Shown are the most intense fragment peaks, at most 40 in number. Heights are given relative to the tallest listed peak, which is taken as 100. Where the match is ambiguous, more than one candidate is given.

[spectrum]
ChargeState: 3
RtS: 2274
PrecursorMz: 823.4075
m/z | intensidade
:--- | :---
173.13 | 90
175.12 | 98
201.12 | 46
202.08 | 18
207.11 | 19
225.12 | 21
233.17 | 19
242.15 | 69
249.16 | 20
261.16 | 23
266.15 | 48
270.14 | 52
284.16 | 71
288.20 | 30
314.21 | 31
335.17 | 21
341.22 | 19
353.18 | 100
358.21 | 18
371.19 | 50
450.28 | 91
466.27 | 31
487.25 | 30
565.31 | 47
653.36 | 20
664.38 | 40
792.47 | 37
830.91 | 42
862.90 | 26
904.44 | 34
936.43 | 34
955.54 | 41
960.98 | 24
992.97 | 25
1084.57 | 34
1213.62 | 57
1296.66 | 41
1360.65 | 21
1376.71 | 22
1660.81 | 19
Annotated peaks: 175.12 is y1 +R, 450.28 is y3 +FK, 565.31 is y4 +D, 664.38 is y5 +V, 792.47 is y6 +K, 955.54 is y7 +Y, 1084.57 is y8 +E, 1213.62 is y9 +E, 1360.65 is y10 +M[Oxidation], 862.90 is y13++ +SNY, 936.43 is y14++ +F, 992.97 is y15++ +L, 284.16 is b2 +[Acetyl]-LQ, 371.19 is b3 +S, 1296.66 is y10-CH4SO, 904.44 is y14-CH4SO++, 960.98 is y15-CH4SO++, 266.15 is b2-H2O, 353.18 is b3-H2O, 466.27 is b4-H2O, 173.13 is internal SI-CO, 201.12 is internal SI, 202.08 is internal SN, 233.17 is internal LF-CO, 261.16 is internal LF, 314.21 is internal SIL
Top candidate: [Acetyl]-LQSILFSNYM[Oxidation]EEYKVDFKR [0.80]
Neutral mass: 2467.201 Da

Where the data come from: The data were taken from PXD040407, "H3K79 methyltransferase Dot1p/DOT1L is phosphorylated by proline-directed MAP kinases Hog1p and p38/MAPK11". The sample was taken from Saccharomyces cerevisiae. Experimental condition: material: purified Dot1p protein (gel band). The protein sample was treated with trypsin for digestion. MS instrument: Q Exactive HF.